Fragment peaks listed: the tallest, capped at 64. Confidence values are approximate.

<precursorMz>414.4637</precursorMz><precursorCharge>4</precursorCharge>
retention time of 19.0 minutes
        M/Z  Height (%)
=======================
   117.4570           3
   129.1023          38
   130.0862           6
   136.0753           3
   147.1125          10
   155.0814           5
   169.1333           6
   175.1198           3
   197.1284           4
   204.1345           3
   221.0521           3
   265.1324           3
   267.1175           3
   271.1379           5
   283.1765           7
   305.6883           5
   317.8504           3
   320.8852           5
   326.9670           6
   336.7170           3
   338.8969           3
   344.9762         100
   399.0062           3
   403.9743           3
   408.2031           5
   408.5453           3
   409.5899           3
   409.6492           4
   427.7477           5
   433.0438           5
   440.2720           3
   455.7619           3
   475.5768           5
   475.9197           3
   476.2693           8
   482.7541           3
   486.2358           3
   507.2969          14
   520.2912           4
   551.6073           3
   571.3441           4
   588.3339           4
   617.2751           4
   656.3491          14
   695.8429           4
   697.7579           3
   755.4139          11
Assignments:
147.11 → y1
440.27 → y3
656.35 → y5
755.41 → y6
427.75 → y7++
476.27 → y8++
317.85 → y8+++
486.24 → b5
617.28 → b6
129.10 → y1-H2O
130.09 → y1-NH3
Best hit: ADNKGMSPVVSEHRK (0.99)
Intensity explained: 30%; Backbone bonds with an ion: 8 of 14; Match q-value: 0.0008; Protein: Ataxin-2 (Atxn2, O70305); Location: 747-761; Precursor neutral mass: 1653.826 Da; Stretches of unproven order: A1-G5, S11-E12, H13-R14

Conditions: Sample species: Mus musculus. Experimental condition: strain: NRAS-mutated mouse melanoma cells; material: cultured melanoma cells; medium: HAM F-12 with 10% fetal bovine serum; extract: anti-ARAF immunoprecipitation, on-bead tryptic digest. Proteins were digested with trypsin. Acquired on Q Exactive HF-X with HCD.